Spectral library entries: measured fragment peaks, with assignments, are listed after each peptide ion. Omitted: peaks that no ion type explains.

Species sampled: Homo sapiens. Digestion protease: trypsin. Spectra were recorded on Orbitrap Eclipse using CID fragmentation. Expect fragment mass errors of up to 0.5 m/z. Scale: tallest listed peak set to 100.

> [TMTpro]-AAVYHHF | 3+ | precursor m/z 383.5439
136.14 | 11 immonium Y / 302.23 | 49 y4^2 /
303.16 | 15 y2 / 351.90 | 46 y5^2 /
376.25 | 20 b1 / 440.21 | 37 y3 /
447.28 | 100 b2 / 448.32 | 18 b2 iso1 /
492.30 | 47 b6^2 / 546.35 | 51 b3 /
603.25 | 74 y4 / 604.22 | 18 y4 iso1
Confidence: 99%

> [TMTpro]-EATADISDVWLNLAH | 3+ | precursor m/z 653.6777
453.40 | 48 b6^2 / 454.26 | 37 y4 /
455.19 | 9 y4 iso1 / 496.91 | 18 b7^2 /
545.44 | 10 b8-18^2 / 550.40 | 7 y5-17 /
554.42 | 19 b8^2 / 567.33 | 28 y5 /
568.31 | 9 y5 iso1 / 595.03 | 9 b9-18^2 /
603.99 | 93 b9^2 / 642.16 | 7 y11^2 /
697.06 | 58 b10^2 / 753.51 | 100 y6 or b11^2 /
792.42 | 23 b5 / 793.49 | 11 b5 iso1 /
852.48 | 8 y7 / 867.22 | 21 b13^2 /
902.67 | 19 b14^2 / 905.48 | 9 b6 /
967.57 | 8 y8 / 1054.54 | 13 y9 /
1055.55 | 7 y9 iso1 / 1107.57 | 10 b8 /
1206.64 | 9 b9
Confidence: 99%